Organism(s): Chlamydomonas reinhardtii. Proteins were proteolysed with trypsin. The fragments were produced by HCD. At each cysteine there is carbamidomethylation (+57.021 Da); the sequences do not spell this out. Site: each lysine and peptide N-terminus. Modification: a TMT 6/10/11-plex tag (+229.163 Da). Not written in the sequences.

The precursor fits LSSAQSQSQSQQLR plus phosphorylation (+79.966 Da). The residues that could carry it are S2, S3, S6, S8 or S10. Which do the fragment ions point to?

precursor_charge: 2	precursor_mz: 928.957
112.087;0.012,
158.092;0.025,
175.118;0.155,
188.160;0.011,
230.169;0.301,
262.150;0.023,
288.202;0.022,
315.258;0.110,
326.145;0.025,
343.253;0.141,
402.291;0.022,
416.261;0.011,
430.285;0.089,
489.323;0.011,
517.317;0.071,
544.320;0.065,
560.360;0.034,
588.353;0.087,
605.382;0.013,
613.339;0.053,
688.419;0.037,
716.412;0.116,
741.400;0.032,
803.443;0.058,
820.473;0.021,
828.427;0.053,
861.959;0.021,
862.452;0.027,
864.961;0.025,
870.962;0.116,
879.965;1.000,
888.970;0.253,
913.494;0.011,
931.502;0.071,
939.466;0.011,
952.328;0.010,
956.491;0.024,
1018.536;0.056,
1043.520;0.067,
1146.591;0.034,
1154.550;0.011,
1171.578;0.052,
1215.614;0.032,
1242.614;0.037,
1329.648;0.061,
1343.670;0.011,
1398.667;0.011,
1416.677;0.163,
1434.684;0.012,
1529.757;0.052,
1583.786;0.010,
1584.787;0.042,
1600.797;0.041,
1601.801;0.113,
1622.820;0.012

The modification is placed on S10, which gives LSSAQSQSQS[Phospho]QQLR. S10 accounts for b8 at 1018.536 and b9 at 1146.591, which S8 cannot do. b6 at 803.443, b7 at 931.502 and b8 at 1018.536 will fit S10 but will not fit S6. Fits S10, not S3: b3 at 517.317, b4 at 588.353 and b5 at 716.412.

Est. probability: 0.99
Interpreted peaks:
112.09,imm(R-NH3)
158.09,y1-NH3
175.12,y1
230.17,cleaved tag
288.20,y2
315.26,a1
343.25,b1
402.29,a2
416.26,y3
430.29,b2
489.32,a3
517.32,b3
544.32,y4
560.36,a4
588.35,b4
613.34,y5-H3PO4
688.42,a5
716.41,b5
741.40,y6-H3PO4
803.44,b6
828.43,y7-H3PO4
879.97,parent-H3PO4 2+
913.49,b7-H2O
931.50,b7
956.49,y8-H3PO4
1018.54,b8
1043.52,y9-H3PO4
1146.59,b9
1171.58,y10-H3PO4
1215.61,b10-H3PO4
1242.61,y11-H3PO4
1329.65,y12-H3PO4
1343.67,b11-H3PO4
1416.68,y13-H3PO4